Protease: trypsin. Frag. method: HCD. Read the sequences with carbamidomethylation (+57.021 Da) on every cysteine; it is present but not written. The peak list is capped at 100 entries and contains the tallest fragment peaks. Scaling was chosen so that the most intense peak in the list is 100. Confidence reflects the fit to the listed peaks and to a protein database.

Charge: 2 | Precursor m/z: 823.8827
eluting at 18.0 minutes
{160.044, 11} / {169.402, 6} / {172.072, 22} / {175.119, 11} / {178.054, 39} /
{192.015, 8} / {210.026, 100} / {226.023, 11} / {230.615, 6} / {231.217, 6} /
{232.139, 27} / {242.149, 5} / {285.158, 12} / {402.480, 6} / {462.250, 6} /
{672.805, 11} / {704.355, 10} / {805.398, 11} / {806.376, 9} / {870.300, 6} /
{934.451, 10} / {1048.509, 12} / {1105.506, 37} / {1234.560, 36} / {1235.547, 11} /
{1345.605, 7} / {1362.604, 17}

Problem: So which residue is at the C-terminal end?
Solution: Residue: arginine (R).

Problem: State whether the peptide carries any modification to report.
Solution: No, there is none to report.

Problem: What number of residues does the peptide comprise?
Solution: It contains 15 residues.

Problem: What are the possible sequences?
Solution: GNIQEGNETNQMVGR
Conf.: secure
Other contenders: none

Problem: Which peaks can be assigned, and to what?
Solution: 172.072 = b2, 175.119 = y1, 232.139 = y2, 242.149 = int(IQ), 285.158 = b3, 462.250 = y4, 672.805 = y12-H2O^2, 704.355 = y6, 805.398 = y7, 934.451 = y8, 1105.506 = y10, 1234.560 = y11, 1345.605 = y12-NH3, 1362.604 = y12

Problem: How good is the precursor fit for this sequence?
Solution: The expected m/z is 823.8812, making the error +1.8 ppm.